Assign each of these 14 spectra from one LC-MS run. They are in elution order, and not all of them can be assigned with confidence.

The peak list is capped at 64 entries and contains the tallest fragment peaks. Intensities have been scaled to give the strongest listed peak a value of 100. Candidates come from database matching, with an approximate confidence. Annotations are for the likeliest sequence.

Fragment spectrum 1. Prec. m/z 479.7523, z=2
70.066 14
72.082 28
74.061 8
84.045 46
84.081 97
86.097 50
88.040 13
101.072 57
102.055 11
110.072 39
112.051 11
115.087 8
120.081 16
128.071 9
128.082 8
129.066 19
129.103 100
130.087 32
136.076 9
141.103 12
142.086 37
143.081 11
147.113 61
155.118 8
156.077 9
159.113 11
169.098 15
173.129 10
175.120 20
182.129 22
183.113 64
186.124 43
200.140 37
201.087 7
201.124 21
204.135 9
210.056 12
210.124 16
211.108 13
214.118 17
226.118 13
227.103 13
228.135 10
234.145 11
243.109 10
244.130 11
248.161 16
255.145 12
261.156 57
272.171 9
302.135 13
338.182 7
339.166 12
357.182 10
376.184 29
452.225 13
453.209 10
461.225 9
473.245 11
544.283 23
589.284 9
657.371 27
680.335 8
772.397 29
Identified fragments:
  72.082 immonium V
  84.045 immonium Q-NH3
  84.081 immonium K-NH3
  86.097 immonium L/I
  101.072 a1
  129.103 y1-H2O
  130.087 y1-NH3
  147.113 y1
  200.140 a2
  210.124 b2-H2O
  211.108 b2-NH3
  228.135 b2
  244.130 y2-NH3
  261.156 y2
  338.182 b3-H2O
  339.166 b3-NH3
  376.184 y3
  452.225 b4-H2O
  453.209 b4-NH3
  680.335 b6-H2O
Match: QVQNLN(+0.98)NK
Certainty: 0.98
Alternatives: none in contention

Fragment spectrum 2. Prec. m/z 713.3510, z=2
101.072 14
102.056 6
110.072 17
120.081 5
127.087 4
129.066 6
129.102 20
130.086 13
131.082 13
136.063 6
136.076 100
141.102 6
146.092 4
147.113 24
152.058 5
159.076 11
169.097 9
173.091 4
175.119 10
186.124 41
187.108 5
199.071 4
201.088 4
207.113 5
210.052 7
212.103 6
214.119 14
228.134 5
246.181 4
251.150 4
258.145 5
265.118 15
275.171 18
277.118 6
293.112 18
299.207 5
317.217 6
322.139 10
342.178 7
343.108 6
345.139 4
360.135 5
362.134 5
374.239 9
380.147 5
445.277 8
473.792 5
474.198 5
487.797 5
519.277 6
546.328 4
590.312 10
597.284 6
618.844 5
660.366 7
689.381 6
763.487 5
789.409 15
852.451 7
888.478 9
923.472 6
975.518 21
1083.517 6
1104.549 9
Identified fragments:
  101.072 GA-CO internal
  102.056 immonium E
  129.066 GA internal
  129.102 y1-H2O
  130.086 y1-NH3
  131.082 a2
  136.076 immonium Y
  147.113 y1
  159.076 b2
  169.097 SV-H2O internal
  173.091 TA internal
  187.108 SV internal
  228.134 AVG internal
  258.145 y3-NH3
  265.118 YE-CO internal
  275.171 y3
  293.112 YE internal
  322.139 b3
  345.139 ENT internal
  362.134 YES-H2O internal
  374.239 y4
  380.147 YES internal
  445.277 y5
  546.328 y6
  660.366 y7
  789.409 y8
  888.478 y9
  975.518 y10
  1104.549 y11
Match: SAYESVENTAVGAK
Certainty: 0.99
Alternatives: none in contention

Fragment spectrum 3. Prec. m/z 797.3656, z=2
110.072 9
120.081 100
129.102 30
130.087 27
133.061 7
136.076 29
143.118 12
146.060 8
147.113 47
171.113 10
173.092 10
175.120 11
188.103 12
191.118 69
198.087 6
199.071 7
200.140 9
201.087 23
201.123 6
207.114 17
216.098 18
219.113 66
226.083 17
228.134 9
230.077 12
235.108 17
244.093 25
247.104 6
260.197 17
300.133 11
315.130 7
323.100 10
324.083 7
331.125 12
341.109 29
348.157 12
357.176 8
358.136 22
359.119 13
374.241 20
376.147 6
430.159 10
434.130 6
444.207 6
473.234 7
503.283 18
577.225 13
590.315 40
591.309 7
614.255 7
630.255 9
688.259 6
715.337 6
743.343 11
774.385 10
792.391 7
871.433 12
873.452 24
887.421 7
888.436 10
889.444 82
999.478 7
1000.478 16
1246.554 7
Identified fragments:
  120.081 immonium F
  129.102 y1-H2O
  130.087 y1-NH3
  147.113 y1
  173.092 AE-CO internal
  191.118 a2
  200.140 NI-CO internal
  201.087 AE internal
  216.098 EN-CO internal
  219.113 b2
  226.083 EN-H2O internal
  228.134 NI internal
  230.077 ND internal
  244.093 EN internal
  260.197 y2
  300.133 PW(+15.99) internal
  315.130 AEN internal
  331.125 SEN internal
  341.109 END-H2O internal
  348.157 b3
  357.176 ENI internal
  358.136 NDQ internal
  359.119 END internal
  374.241 y3
  430.159 AEND internal
  444.207 SENI internal
  503.283 y4
  577.225 b5
  590.315 y5
  630.255 PW(+15.99)SEN internal
  688.259 b6-NH3
  774.385 y6-H2O
  792.391 y6
  871.433 y7-H2O
  889.444 y7
  1000.478 y8-NH3
Match: FAENDQPW(+15.99)SENIK
Certainty: 0.75
Alternatives: other (prob. 0.25)

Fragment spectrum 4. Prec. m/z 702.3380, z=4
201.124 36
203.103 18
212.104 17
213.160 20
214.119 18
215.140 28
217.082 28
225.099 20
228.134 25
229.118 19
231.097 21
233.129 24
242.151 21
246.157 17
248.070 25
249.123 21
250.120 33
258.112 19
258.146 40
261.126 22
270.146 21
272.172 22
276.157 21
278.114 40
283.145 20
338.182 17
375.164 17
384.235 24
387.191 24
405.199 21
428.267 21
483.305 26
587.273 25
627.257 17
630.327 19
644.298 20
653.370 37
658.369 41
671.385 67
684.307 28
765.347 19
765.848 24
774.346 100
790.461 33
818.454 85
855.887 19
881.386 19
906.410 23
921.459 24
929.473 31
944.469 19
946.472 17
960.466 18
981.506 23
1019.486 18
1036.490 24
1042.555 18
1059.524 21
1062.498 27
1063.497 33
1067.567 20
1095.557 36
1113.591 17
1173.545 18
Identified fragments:
  201.124 SL internal
  203.103 y3++
  217.082 DT internal
  228.134 VQ internal
  233.129 YP-CO internal
  242.151 b4++
  249.123 TF internal
  250.120 YN-CO internal
  258.146 y2-H2O
  261.126 YP internal
  276.157 y2
  278.114 YN internal
  375.164 NYP internal
  384.235 b3
  387.191 y3-H2O
  405.199 y3
  483.305 b4
  587.273 y10++
  627.257 PYNHD internal
  644.298 y11++
  653.370 b6-H2O
  671.385 b6
  765.347 y13-H2O++
  765.848 y13-NH3++
  774.346 y13++
  790.461 a7
  818.454 b7
  855.887 y14++
  921.459 y8
  981.506 b8
  1036.490 y9
  1067.567 a9
  1095.557 b9
  1173.545 y10
Match: RVQVSTFYNYPYNHDTSSLQEEK picked at isotope +1
Certainty: 0.99
Alternatives: none in contention

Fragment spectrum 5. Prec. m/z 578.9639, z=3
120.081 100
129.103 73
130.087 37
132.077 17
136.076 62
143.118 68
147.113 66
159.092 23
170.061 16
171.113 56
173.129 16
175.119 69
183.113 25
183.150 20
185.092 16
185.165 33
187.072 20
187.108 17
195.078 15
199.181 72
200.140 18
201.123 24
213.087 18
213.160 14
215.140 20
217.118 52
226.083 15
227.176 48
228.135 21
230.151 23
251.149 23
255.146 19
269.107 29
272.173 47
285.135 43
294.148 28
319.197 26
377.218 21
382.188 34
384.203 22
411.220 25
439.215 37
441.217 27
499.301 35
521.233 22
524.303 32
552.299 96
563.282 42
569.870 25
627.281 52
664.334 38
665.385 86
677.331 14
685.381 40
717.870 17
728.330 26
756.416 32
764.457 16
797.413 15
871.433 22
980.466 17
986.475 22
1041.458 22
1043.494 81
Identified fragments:
  120.081 immonium F
  129.103 y1-H2O
  130.087 y1-NH3
  143.118 a2
  147.113 y1
  171.113 b2
  230.151 y2-CH4SO
  294.148 y2
  377.218 y3-CH4SO
  382.188 MHL internal
  411.220 a4
  439.215 b4
  441.217 y3
  524.303 a5
  552.299 b5
  563.282 y5-CH4SO
  627.281 y5
  664.334 y6-CH4SO
  665.385 b6
  728.330 y6
  764.457 b7
Match: AVMHLIVNQTGEFM(+15.99)K picked at isotope +1
Certainty: 0.99
Alternatives: none in contention

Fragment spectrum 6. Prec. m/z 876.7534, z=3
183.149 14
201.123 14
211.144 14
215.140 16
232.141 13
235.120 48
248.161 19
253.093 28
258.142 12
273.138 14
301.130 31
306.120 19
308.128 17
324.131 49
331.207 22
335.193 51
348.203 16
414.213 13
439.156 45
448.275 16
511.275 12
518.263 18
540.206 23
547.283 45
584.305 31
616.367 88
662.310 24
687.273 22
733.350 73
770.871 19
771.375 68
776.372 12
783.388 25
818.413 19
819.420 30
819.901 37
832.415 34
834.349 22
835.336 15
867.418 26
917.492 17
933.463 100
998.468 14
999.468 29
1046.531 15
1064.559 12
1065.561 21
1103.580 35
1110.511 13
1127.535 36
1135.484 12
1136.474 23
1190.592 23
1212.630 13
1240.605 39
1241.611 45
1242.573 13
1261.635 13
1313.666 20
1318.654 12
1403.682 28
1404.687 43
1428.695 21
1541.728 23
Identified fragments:
  215.140 a2
  258.142 SGI internal
  331.207 y3
  547.283 y5
  584.305 b5
  662.310 y6
  733.350 y7
  832.415 y8
  933.463 y9
  1046.531 y10
  1103.580 y11
  1190.592 y12
  1261.635 y13
  1318.654 y14
Match: LEQNVTAM(+15.99)MSSTGASGITVADSEGVR picked at isotope +1
Certainty: 0.50
Alternatives: LEQNVTAMM(+15.99)SSTGASGITVADSEGVR picked at isotope +1 (prob. 0.40)
Too few site-determining ions to place the modification firmly.

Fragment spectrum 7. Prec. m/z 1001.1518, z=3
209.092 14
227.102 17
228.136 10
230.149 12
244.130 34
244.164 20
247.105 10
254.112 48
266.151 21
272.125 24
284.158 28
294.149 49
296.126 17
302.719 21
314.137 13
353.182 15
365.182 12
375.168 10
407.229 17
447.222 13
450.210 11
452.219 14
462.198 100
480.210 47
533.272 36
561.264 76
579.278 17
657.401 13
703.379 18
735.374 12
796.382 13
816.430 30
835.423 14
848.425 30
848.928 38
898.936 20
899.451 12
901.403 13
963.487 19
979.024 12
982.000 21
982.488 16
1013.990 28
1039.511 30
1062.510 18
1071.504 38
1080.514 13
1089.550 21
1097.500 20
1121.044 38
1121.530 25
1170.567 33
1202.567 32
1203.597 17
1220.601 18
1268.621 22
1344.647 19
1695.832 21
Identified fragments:
  209.092 b2-H2O
  227.102 b2
  230.149 y2-CH4SO
  254.112 SPS-H2O internal
  266.151 PSV-H2O internal
  272.125 SPS internal
  284.158 PSV internal
  294.149 y2
  296.126 b3-H2O
  314.137 b3
  407.229 y3
  447.222 PSVY internal
  480.210 b5-H2O
  579.278 b6-H2O
  703.379 y7-H2O
  735.374 y13++
  835.423 y8
  848.425 y15++
  848.928 y15++ isotope
  898.936 y16++
  963.487 y9
  1013.990 y18++
  1039.511 y19-CH4SO++
  1062.510 y19-H2O++
  1071.504 y19++
  1121.044 y20++
  1170.567 y21-CH4SO++
  1202.567 y21++
  1695.832 y15
Match: EPSPSVYVDTETPEHQQLQNSGGLLM(+15.99)K picked at isotope +1
Certainty: 0.99
Alternatives: none in contention

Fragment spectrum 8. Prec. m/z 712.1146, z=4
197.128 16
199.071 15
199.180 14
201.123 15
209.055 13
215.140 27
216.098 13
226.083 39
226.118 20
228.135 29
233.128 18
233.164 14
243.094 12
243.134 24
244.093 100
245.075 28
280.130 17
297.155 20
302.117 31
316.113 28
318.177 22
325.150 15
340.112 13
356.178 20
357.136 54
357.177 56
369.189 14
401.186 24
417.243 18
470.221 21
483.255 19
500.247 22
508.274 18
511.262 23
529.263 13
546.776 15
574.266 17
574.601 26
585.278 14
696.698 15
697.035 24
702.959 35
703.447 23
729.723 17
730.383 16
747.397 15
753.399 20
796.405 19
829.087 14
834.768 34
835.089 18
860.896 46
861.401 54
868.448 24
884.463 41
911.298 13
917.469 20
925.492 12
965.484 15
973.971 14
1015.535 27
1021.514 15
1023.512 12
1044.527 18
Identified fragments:
  216.098 a2
  226.083 b2-H2O
  244.093 b2
  316.113 DEA internal
  318.177 y3
  325.150 b3-H2O
  357.177 LEN internal
  417.243 y4
  511.262 y10++
  546.776 y11++
  696.698 y20+++
  697.035 y20+++ isotope
  729.723 y21+++
  753.399 y22+++
  796.405 y23+++
  834.768 y24+++
  884.463 y9
  1021.514 y10
Match: ENVDEAVAALRLENIDAHGTTAHVGNK picked at isotope +1
Certainty: 0.90
Alternatives: none in contention

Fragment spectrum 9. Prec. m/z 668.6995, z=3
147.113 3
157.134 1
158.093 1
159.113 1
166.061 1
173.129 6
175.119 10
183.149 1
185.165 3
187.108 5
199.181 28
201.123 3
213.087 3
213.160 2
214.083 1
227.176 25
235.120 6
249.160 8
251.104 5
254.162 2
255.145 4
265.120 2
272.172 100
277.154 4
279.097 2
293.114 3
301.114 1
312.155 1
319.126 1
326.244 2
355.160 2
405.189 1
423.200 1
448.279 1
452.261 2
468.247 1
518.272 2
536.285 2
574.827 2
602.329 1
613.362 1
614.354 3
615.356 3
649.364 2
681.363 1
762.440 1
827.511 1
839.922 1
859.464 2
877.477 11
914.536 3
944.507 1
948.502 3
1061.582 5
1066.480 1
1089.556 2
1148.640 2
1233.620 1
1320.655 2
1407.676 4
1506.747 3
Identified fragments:
  158.093 y1-NH3
  159.113 VS-CO internal
  175.119 y1
  185.165 LV-CO internal
  187.108 VS internal
  199.181 a2
  213.087 PD internal
  213.160 LV internal
  227.176 b2
  235.120 PH internal
  254.162 y2-H2O
  255.145 y2-NH3
  272.172 y2
  319.126 SSGS internal
  326.244 b3
  423.200 PHST internal
  536.285 PHSTI internal
  574.827 y10++
  613.362 y5
  649.364 PHSTII internal
  839.922 y16++
  914.536 y8
  1148.640 y10
Match: LLVSSGSPDPHSTIIIDPR
Certainty: 0.90
Alternatives: none in contention

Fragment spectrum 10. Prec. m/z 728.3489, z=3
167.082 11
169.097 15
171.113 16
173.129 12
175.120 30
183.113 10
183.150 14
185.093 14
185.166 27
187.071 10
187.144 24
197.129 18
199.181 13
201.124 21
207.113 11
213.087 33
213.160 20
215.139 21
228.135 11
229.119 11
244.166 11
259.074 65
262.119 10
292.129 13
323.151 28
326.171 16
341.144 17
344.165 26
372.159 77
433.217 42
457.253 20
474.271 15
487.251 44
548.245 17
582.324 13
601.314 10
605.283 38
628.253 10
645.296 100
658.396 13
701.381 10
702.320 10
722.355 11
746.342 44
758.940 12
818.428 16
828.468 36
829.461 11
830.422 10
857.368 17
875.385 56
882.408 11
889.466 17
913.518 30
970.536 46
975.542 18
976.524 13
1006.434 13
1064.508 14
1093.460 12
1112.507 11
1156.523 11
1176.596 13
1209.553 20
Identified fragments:
  175.120 y1
  323.151 y6++
  341.144 PDQ internal
  433.217 y4
  548.245 y5
  582.324 b5
  645.296 y6
  746.342 y7
  828.468 b7
  857.368 y8-H2O
  875.385 y8
  975.542 b8
  1006.434 y9
  1093.460 y10
  1176.596 b10
Match: KPDQIFVFNSMETPDNSGR picked at isotope +1
Certainty: 0.99
Alternatives: none in contention

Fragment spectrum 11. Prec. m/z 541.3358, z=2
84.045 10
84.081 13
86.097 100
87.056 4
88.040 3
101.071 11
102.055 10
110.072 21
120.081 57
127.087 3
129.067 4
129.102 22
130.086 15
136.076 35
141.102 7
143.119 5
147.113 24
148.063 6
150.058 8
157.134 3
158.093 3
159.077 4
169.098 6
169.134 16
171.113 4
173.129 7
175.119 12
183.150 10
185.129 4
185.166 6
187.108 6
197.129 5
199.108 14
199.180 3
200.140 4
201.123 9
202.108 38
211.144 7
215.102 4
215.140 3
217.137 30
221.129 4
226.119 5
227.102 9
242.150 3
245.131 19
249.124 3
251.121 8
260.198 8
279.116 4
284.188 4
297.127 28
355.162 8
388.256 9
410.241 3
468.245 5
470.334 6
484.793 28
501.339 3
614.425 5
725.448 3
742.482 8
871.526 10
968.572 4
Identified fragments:
  84.045 immonium E-H2O
  84.081 immonium K-NH3
  86.097 immonium L/I
  101.071 immonium Q
  102.055 immonium E
  129.102 y1-H2O
  130.086 y1-NH3
  147.113 y1
  183.150 a2
  211.144 b2
  242.150 LGA internal
  260.198 y2
  355.162 PEQ internal
  388.256 y4
  468.245 b4
  484.793 y9++
  501.339 y5
  614.425 y6
  742.482 y7
  871.526 y8
  968.572 y9
Match: LPEQLLGAIK
Certainty: 0.99
Alternatives: none in contention

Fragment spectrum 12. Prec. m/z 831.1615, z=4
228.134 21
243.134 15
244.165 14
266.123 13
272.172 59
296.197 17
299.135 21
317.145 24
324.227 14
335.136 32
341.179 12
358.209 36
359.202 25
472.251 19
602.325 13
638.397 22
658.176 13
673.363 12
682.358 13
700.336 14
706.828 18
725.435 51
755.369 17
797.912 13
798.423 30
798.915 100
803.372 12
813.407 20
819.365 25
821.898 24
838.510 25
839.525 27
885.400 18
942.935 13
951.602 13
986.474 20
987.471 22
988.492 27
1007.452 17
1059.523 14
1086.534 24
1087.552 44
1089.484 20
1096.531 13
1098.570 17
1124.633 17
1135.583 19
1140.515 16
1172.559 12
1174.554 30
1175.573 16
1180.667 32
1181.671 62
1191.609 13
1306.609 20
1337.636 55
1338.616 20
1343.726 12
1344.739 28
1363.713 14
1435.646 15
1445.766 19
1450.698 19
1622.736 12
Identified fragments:
  335.136 b3
  341.179 y3-NH3
  358.209 y3
  472.251 y4
  673.363 y12-H2O++
  682.358 y12++
  700.336 y6
  813.407 y7
  1098.570 y10
  1363.713 y12
  1445.766 y13-NH3
Match: NGYGFINRTDTNEDIFVHQTAIINNNPNK picked at isotope +2
Certainty: 0.85
Alternatives: other (prob. 0.15)

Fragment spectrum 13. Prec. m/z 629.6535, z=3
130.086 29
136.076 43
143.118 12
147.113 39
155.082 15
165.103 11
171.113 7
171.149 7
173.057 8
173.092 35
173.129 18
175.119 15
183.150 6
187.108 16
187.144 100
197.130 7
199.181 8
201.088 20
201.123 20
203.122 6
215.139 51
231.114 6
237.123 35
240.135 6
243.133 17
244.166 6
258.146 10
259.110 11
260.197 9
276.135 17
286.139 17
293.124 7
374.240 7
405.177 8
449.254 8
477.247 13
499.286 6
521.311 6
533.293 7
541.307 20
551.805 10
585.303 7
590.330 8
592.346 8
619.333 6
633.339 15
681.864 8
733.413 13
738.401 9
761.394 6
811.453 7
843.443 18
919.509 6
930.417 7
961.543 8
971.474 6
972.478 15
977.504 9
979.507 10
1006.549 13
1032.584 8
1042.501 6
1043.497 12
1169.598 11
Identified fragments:
  130.086 y1-NH3
  136.076 immonium Y
  147.113 y1
  173.092 a2
  201.088 b2
  258.146 y5-H2O++
  405.177 EFQ internal
  533.293 y5
  585.303 y10++
  633.339 y11-NH3++
  733.413 y7
  761.394 y13-H2O++
  919.509 y8
  1006.549 y9
  1169.598 y10
Match: AEFQELYSK(+58.01)SLADTVK
Certainty: 0.40
Alternatives: other (prob. 0.60)

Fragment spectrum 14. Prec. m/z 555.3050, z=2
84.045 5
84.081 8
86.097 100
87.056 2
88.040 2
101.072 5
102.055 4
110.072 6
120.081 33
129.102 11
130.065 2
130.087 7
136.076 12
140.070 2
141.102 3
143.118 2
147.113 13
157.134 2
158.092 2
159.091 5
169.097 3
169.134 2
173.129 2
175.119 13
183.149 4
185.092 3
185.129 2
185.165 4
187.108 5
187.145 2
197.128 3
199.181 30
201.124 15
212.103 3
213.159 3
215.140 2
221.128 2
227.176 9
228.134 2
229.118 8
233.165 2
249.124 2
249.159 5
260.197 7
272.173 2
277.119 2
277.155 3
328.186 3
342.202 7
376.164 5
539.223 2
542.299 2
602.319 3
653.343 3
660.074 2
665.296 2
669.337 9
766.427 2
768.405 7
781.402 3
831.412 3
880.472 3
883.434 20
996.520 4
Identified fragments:
  86.097 immonium L/I
  88.040 immonium D
  136.076 immonium Y
  158.092 y1-NH3
  159.091 immonium W
  175.119 y1
  185.165 VI-CO internal
  199.181 a2
  201.124 LD-CO internal
  213.159 VI internal
  227.176 b2
  229.118 LD internal
  249.159 IY-CO internal
  277.155 IY internal
  328.186 LDV internal
  342.202 b3
  376.164 y2-NH3
  539.223 y3-NH3
  669.337 y4
  768.405 y5
  883.434 y6
  996.520 y7
Match: ILDVIYW(+31.99)R
Certainty: 0.90
Alternatives: none in contention

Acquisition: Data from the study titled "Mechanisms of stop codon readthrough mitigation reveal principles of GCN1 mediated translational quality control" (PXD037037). Organisms in this study: Caenorhabditis elegans and Homo sapiens. Protease used: trypsin. MS/MS on Q Exactive HF, fragmentation by HCD.